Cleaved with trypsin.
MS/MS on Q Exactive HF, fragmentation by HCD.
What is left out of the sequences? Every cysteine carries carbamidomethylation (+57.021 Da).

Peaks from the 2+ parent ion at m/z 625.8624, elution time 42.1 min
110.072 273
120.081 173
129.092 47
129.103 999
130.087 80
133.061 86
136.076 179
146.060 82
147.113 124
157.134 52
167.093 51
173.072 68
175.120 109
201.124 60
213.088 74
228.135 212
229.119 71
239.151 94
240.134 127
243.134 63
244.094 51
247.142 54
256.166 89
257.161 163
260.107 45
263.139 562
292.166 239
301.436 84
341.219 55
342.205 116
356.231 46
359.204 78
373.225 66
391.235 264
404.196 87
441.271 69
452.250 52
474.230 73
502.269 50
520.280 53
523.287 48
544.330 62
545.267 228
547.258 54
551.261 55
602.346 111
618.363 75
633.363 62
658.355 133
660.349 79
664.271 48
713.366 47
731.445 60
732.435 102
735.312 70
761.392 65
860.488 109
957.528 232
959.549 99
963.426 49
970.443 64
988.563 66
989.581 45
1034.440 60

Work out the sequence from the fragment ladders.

Converting the precursor at m/z 625.8624 (2+) to neutral mass gives 1249.710 Da.

With water plus a proton (19.018) as the starting point, the y ladder from the C-terminus reads:
y2 263.139: +244.121 = a gap consistent with F + P, or L/I + M
y? 618.363: +355.224 = a gap of unknown composition
y? 731.445: +113.082 = L/I
y? 959.549: +228.104 = a gap consistent with D + L/I, or E + V, or M + P, or N + N
From the end of the y ladder to the whole peptide (MH+): 291.17 = a gap consistent with K + Y

We read the b series from the N-terminus, starting from a proton (1.007):
b2 292.166: +291.159 = a gap consistent with K + Y
b3 391.235: +99.069 = V
b4 520.280: +129.045 = E
b5 633.363: +113.083 = L/I
b6 732.435: +99.072 = V
b7 860.488: +128.053 = Q
Remaining mass between the last b ion and MH+ - H2O: 372.22 = a gap of unknown composition

Given the precursor mass, the b ion at 860.488 and the y ion at 263.139 break bonds that are 128.10 apart: K

These singly charged ions give only part of the sequence: (291.159 Da)VELVQK(244.121 Da). Read L as L or I.

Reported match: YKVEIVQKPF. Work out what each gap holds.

YK weighs 291.158, for the gap of 291.159.
PF weighs 244.121, for the gap of 244.121.
Its calculated mass is 1249.707 Da, and the precursor gives 1249.710.

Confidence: secure
Annotated peaks:
120.081,imm. F
136.076,imm. Y
263.139,y2
292.166,b2
341.219,internal-IVQ
342.205,internal-VEI
356.231,internal-VQK
373.225,b3-H2O
391.235,b3
441.271,internal-VEIV
502.269,b4-H2O
520.280,b4
544.330,y9++
618.363,y5
633.363,b5
731.445,y6
732.435,b6
860.488,b7
959.549,y8